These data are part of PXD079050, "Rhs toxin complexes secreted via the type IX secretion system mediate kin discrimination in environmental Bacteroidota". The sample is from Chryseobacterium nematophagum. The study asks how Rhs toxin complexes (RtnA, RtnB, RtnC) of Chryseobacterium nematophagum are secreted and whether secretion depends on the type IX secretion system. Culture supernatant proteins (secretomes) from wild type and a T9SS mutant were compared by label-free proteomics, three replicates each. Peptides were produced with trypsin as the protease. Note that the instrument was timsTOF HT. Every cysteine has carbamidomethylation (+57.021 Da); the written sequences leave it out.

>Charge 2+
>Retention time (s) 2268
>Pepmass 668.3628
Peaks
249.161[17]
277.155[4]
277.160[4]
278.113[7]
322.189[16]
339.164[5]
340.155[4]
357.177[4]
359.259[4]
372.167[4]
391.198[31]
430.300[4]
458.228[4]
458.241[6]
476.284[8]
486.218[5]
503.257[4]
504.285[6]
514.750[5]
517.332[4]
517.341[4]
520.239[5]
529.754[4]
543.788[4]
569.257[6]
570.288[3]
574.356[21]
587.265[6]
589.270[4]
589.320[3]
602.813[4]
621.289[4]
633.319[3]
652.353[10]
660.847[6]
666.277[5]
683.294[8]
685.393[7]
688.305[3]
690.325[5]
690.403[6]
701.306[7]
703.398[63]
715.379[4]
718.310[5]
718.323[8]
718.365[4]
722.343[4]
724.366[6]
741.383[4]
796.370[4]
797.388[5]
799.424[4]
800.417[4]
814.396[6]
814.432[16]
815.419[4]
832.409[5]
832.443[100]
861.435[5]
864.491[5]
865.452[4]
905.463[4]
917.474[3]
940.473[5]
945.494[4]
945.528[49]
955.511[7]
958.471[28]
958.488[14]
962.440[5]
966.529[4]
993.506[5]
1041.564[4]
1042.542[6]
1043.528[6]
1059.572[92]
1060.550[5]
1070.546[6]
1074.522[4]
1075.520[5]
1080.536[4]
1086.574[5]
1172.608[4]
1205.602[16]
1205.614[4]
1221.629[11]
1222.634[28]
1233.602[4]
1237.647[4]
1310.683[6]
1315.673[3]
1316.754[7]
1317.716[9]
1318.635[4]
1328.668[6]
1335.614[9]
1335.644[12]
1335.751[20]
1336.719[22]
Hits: {"IYNLEEGSALVK": "99%"}
Mods: none; Chemical formula: C60H98N14O20; Calculated mass: 1334.7082 Da; Cleavages seen: 8 of 11; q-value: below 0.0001; Source protein: Large ribosomal subunit protein uL1 (rplA, A0A3M7L7P5); Protein positions: 20-31; Protein's organism: Chryseobacterium nematophagum; Order taken from the database: A9-K12
Peak identities: a2 (249.161), b2 (277.155), internal-YN (278.113), internal-NLE-H2O (339.164), internal-NLE (357.177), b3 (391.198), y4 (430.300), a4 (476.284), internal-NLEE (486.218), b4 (504.285), y5 (517.332), internal-YNLE (520.239), y6 (574.356), y11-H2O²⁺ (602.813), b5 (633.319), y7-H2O (685.393), y7 (703.398), y8-H2O (814.432), y8-NH3 (815.419), y8 (832.443), y9 (945.528), y10-H2O (1041.564), y10-NH3 (1042.542), y10 (1059.572), y11-NH3 (1205.602), y11 (1222.634)